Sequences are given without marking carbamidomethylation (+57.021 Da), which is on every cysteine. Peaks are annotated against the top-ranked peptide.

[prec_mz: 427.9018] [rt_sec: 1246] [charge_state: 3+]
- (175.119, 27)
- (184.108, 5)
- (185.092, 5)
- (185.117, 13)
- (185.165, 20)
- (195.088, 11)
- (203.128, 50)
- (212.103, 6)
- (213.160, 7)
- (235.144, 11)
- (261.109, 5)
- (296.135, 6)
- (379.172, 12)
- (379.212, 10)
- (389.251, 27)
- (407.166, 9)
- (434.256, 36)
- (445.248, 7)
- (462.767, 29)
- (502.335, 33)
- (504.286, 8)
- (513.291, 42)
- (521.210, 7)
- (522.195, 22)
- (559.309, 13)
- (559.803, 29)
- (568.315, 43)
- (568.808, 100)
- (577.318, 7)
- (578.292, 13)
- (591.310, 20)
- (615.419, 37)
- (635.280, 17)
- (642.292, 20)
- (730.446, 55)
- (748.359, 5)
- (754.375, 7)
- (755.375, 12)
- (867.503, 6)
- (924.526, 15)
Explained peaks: 175.119 y1; 195.088 internal-GH; 296.135 internal-TGH; 389.251 y2; 434.256 y6 2+; 462.767 y7 2+; 502.335 y3; 504.286 y8-H2O 2+; 513.291 y8 2+; 568.315 y9-H2O 2+; 568.808 y9-NH3 2+; 577.318 y9 2+; 615.419 y4; 730.446 y5; 867.503 y6; 924.526 y7
Proposed sequence: GAQTGHDLLK[hydroxyisobutyryl]R - highly likely, 90%
Calculated monoisotopic mass: 1280.6837 Da
Matched intensity: 60%
Bond coverage: 9 of 10
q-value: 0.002
Measured neutral mass: 1280.684 Da

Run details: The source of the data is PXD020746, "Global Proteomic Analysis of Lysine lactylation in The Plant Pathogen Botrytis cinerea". Recorded for this sample: organism: Botrytis cinerea; strain: B05.10; material: mycelium; genotype: wild type; medium: YEPD; extract: anti-lactyllysine enriched tryptic peptides. Protease for the digest: trypsin. MS2 spectra: HCD, acquired on Q Exactive HF.